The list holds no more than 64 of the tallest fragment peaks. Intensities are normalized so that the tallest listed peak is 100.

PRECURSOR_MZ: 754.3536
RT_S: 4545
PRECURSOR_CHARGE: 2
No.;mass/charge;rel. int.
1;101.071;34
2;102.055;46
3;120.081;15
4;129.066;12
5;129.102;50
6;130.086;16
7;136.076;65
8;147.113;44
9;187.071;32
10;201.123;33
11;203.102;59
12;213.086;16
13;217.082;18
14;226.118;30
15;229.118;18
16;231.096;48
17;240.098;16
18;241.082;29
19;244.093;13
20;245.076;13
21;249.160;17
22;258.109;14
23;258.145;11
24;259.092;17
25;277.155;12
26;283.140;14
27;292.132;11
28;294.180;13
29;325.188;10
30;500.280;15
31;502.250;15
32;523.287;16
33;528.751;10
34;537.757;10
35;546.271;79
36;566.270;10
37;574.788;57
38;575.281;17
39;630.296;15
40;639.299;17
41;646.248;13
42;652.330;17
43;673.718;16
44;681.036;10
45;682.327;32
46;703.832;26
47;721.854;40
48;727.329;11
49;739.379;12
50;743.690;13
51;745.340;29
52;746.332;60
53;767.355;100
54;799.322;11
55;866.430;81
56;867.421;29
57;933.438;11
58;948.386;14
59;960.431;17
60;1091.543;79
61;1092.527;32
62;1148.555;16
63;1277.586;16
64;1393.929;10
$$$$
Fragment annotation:
ion	m/z
y(1) +K	147.113
y(2) +F	294.180
y(4) +TQ	523.287
y(5) +E	652.330
y(6) +D	767.355
y(7) +V	866.430
y(9) +PQ	1091.543
y(9)++	546.271
y(10) +G	1148.555
y(10)++	574.788
y(11) +Q(deam)	1277.586
y(11)++	639.299
y(12)++ +E	703.832
b(2) +TE	231.096
y(1)-H2O	129.102
y(1)-NH3	130.086
y(2)-NH3	277.155
y(9)-NH3++	537.757
y(10)-NH3++	566.270
y(11)-H2O++	630.296
b(2)-H2O	213.086
a(2)	203.102
prec-H2O++	745.340
internal Q(deam)G	187.071
internal DE-CO	217.082
internal PQ	226.118
internal EQ(deam)-H2O	241.082
internal DE	245.076
internal EQ(deam)	259.092
internal GPQ	283.140
internal PQV	325.188
imm Q	101.071
imm E	102.055
imm F	120.081
Candidate peptides:
  TEQ(deam)GPQVDETQFK	98%
Theoretical neutral mass: 1506.6838 Da
Precursor error: +5.9 ppm
Matched intensity: 65%
Backbone bonds with an ion: 10 of 12

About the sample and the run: Sample species: Homo sapiens. The protein sample was treated with trypsin for digestion. Fragmentation = HCD.